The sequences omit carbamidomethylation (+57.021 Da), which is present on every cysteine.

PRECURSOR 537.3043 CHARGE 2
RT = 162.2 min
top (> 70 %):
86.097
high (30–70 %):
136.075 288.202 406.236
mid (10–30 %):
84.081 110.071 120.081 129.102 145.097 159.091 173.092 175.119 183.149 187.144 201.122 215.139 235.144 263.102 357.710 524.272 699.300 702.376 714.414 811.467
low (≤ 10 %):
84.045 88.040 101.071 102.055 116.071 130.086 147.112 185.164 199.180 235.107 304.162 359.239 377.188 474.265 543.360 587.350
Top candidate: VYPPLTDIR
How sure: 0.95
Mods: none
Chemical formula: C50H80N12O14
Monoisotopic mass: 1072.5917 Da
Error: +2.2 ppm
Share of listed intensity explained: 58%
Order not fixed by the main ion series: V1-Y2, P4-D7
Fragment annotation:
mz,ion
86.097,imm. L/I
88.040,imm. D
136.075,imm. Y
175.119,y1
187.144,int LT-CO
215.139,int LT
235.144,a2
288.202,y2
357.710,y6++
406.236,y7++
524.272,int PPLTD
714.414,y6
811.467,y7
Another precursor seems to contribute: SREPNDPIDIDLAR/3 at m/z 537.61, with y3 359.239, y4 474.265, y5 587.350, b6 699.300, y6 702.376

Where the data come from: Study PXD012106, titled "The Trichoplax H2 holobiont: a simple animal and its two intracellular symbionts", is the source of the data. The sample derives from Trichoplax sp. H2. Sample details: material: whole animals. For digestion, trypsin was used. Spectra from Q Exactive, fragmentation method HCD.